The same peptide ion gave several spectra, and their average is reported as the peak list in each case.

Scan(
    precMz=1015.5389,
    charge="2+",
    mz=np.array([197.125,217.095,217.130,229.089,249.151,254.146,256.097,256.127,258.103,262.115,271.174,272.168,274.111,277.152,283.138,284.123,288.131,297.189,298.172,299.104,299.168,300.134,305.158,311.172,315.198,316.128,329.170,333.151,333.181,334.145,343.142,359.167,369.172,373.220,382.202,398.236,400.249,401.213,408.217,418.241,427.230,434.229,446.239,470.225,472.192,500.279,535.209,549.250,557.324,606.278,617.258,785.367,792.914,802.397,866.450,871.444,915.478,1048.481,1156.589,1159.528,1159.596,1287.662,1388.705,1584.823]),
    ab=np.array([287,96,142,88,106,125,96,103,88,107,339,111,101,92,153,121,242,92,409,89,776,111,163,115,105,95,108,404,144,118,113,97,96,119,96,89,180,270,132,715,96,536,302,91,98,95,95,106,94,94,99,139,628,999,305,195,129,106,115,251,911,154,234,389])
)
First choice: GGALFPVTQPFIPVGDTTGR [confident, 99%]
Mods: none; Chemical formula: C93H144N24O27; Calculated mass: 2029.0633 Da
Peak identities:
| m/z | ion |
|---|---|
| 333.181 | y3 |
| 434.229 | y4 |
| 549.250 | y5 |
| 606.278 | y6 |
| 802.397 | y8 |
| 915.478 | y9 |
| 1159.596 | y11 |
| 1287.662 | y12 |
| 1388.705 | y13 |
| 1584.823 | y15 |
| 792.914 | y15++ |
| 866.450 | y16++ |
| 299.168 | b4 |
| 446.239 | b5 |
| 871.444 | b9 |
| 785.367 | y8-NH3 |
| 271.174 | a4 |
| 418.241 | a5 |
| 197.125 | internal PV |
| 254.146 | internal PVG |
| 298.172 | internal PVT |
| 369.172 | internal PVGD |
| 470.225 | internal PVGDT |

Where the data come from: The biological material was derived from Zea mays. Frag. method: CID.